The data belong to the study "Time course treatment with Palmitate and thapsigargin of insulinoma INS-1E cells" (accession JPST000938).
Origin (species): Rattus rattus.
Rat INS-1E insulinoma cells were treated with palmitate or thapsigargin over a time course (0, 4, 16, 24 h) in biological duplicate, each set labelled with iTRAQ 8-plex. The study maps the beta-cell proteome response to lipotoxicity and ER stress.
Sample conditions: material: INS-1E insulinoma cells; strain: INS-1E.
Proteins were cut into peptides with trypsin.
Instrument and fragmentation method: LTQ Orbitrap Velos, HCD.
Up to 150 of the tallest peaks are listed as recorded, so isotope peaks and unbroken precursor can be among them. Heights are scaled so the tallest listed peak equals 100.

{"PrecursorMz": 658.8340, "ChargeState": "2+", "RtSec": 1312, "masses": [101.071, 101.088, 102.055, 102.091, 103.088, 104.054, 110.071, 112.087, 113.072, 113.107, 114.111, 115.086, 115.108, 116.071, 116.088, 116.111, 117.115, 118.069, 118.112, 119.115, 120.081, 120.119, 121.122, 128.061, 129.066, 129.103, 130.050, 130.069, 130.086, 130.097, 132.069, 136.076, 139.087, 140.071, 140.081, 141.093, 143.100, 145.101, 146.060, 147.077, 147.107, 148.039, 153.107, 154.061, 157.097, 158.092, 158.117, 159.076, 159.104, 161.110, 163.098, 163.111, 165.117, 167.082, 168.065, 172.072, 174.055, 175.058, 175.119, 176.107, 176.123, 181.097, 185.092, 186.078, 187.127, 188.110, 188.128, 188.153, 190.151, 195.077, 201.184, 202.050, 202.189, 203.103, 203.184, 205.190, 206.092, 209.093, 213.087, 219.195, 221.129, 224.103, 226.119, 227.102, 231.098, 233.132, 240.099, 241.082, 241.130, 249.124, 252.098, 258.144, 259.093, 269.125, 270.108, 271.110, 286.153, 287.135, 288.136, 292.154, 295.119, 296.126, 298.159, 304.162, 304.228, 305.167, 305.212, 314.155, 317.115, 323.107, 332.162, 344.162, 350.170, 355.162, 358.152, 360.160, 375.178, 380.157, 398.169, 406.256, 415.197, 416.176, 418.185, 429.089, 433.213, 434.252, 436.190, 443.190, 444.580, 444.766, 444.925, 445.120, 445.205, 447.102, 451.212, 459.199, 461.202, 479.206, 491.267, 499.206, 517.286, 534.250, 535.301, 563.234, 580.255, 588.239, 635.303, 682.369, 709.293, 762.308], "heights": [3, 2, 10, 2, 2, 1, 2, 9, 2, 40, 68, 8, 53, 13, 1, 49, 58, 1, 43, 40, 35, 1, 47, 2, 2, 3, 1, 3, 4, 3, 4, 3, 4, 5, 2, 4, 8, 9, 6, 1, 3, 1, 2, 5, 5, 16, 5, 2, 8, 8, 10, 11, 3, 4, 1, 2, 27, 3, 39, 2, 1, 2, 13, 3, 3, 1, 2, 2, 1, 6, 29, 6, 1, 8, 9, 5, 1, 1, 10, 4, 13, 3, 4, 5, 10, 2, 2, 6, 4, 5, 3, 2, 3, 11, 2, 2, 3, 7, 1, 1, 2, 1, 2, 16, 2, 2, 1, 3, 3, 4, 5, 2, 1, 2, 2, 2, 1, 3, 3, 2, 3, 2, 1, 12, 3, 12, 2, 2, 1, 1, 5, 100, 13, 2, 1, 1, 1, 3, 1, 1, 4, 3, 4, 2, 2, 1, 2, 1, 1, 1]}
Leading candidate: (itraq8)-ETFTTEER (confidence 0.99)
Modifications: an iTRAQ 8-plex tag on the N-terminus | Molecular formula: C49[13C]7H89N14[15N]O21 | Calculated mass: 1315.6563 Da | Error: -2.1 ppm | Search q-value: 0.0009 | Protein match: 2-oxoadipate dehydrogenase complex component E1 (Dhtkd1, Q4KLP0) | Protein positions: 156-163 | Neutral mass: 1315.653 Da | Residues whose order the peaks leave open: none
Annotation:
102.055 imm E
112.087 imm R-NH3
113.107 tag reporter
114.111 tag reporter
115.108 tag reporter
116.111 tag reporter
117.115 tag reporter
118.112 tag reporter
119.115 tag reporter
120.119 tag reporter
121.122 tag reporter
158.092 y1-NH3+
175.119 y1+
176.123 y1+ iso1
286.153 y2-H2O+
287.135 y2-NH3+
288.136 y2-NH3+ iso1
304.162 y2+
305.167 y2+ iso1
305.212 cleaved tag
406.256 a1+
415.197 y3-H2O+
416.176 y3-NH3+
433.213 y3+
434.252 b1+
517.286 b2-H2O+
534.250 y4+
535.301 b2+
635.303 y5+
682.369 b3+